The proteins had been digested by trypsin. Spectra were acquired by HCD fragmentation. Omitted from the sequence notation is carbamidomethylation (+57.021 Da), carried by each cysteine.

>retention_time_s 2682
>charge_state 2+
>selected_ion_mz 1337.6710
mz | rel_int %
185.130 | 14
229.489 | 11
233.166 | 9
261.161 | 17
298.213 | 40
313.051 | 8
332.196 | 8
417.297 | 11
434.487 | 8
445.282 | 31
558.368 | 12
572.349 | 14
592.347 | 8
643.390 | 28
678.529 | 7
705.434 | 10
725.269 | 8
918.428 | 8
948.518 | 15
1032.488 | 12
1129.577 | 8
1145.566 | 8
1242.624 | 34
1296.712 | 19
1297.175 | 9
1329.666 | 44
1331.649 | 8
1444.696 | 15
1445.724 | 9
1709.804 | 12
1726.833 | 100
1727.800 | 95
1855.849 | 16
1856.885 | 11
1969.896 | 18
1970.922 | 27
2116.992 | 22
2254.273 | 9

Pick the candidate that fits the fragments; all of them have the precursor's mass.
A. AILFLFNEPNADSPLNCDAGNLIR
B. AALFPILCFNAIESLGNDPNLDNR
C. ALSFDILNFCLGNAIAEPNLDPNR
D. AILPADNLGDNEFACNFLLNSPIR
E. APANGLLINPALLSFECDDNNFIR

A - AILFLFNEPNADSPLNCDAGNLIR.

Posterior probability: 0.99
Annotation: 185.130 = b2 | 233.166 = int LF-CO | 261.161 = int LF | 298.213 = b3 | 445.282 = b4 | 558.368 = b5 | 572.349 = y5 | 643.390 = y6 | 705.434 = b6 | 918.428 = y8 | 948.518 = b8 | 1032.488 = y9 | 1145.566 = y10 | 1242.624 = y11 | 1329.666 = y12 | 1444.696 = y13 | 1709.804 = y16-NH3 | 1726.833 = y16 | 1855.849 = y17 | 1969.896 = y18 | 2116.992 = y19